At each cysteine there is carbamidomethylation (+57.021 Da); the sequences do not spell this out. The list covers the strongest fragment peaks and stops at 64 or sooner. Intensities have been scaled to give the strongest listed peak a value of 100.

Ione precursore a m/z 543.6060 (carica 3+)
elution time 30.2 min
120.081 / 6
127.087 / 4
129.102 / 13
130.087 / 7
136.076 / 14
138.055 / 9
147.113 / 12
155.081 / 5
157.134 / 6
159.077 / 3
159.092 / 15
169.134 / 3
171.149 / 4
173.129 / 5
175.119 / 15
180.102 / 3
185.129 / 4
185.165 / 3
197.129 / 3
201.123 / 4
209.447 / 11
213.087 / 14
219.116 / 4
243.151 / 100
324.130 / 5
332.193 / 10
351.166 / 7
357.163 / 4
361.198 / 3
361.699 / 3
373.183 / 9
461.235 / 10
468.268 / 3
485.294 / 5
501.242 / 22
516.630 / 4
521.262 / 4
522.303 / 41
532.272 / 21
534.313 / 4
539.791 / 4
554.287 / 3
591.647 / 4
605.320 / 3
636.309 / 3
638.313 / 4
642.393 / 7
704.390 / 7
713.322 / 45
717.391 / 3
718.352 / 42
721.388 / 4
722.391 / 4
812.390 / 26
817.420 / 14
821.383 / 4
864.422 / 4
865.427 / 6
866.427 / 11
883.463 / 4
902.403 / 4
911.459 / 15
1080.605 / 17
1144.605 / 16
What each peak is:
- y1, 147.113
- y4, 332.193
- y5, 461.235
- y6, 532.272
- y7, 718.352
- y8, 817.420
- b3, 373.183
- b4, 501.242
- b6, 713.322
- b6^2+, 357.163
- b7, 812.390
- b8, 911.459
- y1-18, 129.102
- y1-17, 130.087
- y2-17, 201.123
- y7-17^2+, 351.166
- a8, 883.463
- imm. W, 159.092
Top candidate: RTDQPDVVWAEGGAK
Assignment confidence: 99%
Lower-ranked matches: n/a
Molecular formula: C70H109N21O24; Calculated mass: 1627.7954 Da; Error: +0.5 ppm; Matched intensity: 41%; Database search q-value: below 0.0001; Protein's organism: Cupriavidus necator; Neutral mass: 1627.796 Da; Residues the ladder does not order: R1-D3, P5-D6, G12-A14

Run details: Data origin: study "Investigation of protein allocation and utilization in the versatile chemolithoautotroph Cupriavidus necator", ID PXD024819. Origin (species): Cupriavidus necator H16. Sample details: strain: H16 (DSM 428); genome: GCA_000009285.2; material: whole cells; setting: chemostat steady state; medium: minimal medium, ammonium limitation (fructose carbon source); dilution rate: 0.25 per hour. The peptides result from digestion with trypsin. Fragment spectra were generated by HCD and measured on Q Exactive HF.